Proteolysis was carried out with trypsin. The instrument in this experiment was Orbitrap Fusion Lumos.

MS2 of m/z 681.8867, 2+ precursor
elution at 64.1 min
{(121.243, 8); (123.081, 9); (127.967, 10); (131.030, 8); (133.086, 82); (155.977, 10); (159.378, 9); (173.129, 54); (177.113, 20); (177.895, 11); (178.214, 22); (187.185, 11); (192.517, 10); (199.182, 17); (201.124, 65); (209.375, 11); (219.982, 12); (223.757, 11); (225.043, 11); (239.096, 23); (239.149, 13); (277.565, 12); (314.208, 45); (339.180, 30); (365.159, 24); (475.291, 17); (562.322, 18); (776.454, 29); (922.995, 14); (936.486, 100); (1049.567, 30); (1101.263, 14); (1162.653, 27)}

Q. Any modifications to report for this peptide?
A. Yes. To be listed: carbamidomethylation on C5.

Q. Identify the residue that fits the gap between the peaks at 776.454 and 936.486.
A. A residue mass of 160.031, that of cysteine (C) with carbamidomethylation, matches the observed gap of 160.032.

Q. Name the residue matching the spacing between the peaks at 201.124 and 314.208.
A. The spacing comes out at 113.084. That corresponds to leucine or isoleucine (L/I), residue mass 113.084.

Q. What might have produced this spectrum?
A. SILIC[Carbamidomethyl]TISSQLK (99%)

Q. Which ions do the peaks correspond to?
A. 475.291 [y_4] | 562.322 [y_5] | 776.454 [y_7] | 936.486 [y_8] | 1049.567 [y_9] | 1162.653 [y_10] | 201.124 [b_2] | 314.208 [b_3] | 173.129 [a_2]

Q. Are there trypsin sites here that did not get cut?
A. Missed sites: 0.

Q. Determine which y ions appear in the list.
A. y4, y5, y7, y8, y9 and y10.